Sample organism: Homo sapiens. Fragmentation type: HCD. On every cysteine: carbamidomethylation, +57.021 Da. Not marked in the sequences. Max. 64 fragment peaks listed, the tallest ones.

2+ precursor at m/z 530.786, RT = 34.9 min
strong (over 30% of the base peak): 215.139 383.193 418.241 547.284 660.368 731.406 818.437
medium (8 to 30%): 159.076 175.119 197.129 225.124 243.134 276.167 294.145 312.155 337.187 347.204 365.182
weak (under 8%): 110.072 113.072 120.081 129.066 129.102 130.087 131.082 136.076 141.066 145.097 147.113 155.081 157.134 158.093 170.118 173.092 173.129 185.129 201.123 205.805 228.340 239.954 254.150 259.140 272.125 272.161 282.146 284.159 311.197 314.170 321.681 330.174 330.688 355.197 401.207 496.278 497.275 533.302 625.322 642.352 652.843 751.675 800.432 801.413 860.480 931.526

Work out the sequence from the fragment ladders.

The precursor appears at m/z 530.786 with charge 2+; its neutral mass is 1059.557 Da.

y ladder, starting at 19.018 for water plus a proton, read from the C-terminus:
y1 175.119: +156.101 = R
y2 276.167: +101.048 = T
y3 347.204: +71.037 = A
y4 418.241: +71.037 = A
y5 547.284: +129.043 = E
y6 660.368: +113.084 = L/I
y7 731.406: +71.038 = A
y8 818.437: +87.031 = S
y9 931.526: +113.089 = L/I
Whole peptide (MH+) minus the last y ion: 129.04 = E

b ladder as read from the N-terminus, with a proton (1.007) as the base:
b2 243.134: +242.127 = a gap consistent with E + L/I, or K + N
b4 401.207: +158.073 = a gap consistent with A + S, or G + T

For the matched peptide, ELSALEAATR, the calculated mass is 1059.556 Da. Note that the steps do not separate L from I.

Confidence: 0.99
Assignments: int(SA-28) (131.082); int(SA-18) (141.066); int(AT-28) (145.097); int(AT-18) (155.081); int(AL-28) (157.134); y1-17 (158.093); int(SA) (159.076); int(AT) (173.092); int(LS-28) (173.129); y1 (175.119); int(AL) (185.129); int(LS) (201.123); a2 (215.139); b2-18 (225.124); b2 (243.134); int(LSA-18) (254.150); y2-17 (259.140); int(EAA) (272.125); int(LSA) (272.161); y2 (276.167); b3-18 (312.155); int(ALE) (314.170); y6-18^2 (321.681); y3-17 (330.174); y6^2 (330.688); y3 (347.204); b4-18 (383.193); b4 (401.207); y4 (418.241); b5-18 (496.278); y5 (547.284); b6-18 (625.322); y6-18 (642.352); y6 (660.368); y7 (731.406); y8-18 (800.432); y8-17 (801.413); y8 (818.437); y9 (931.526)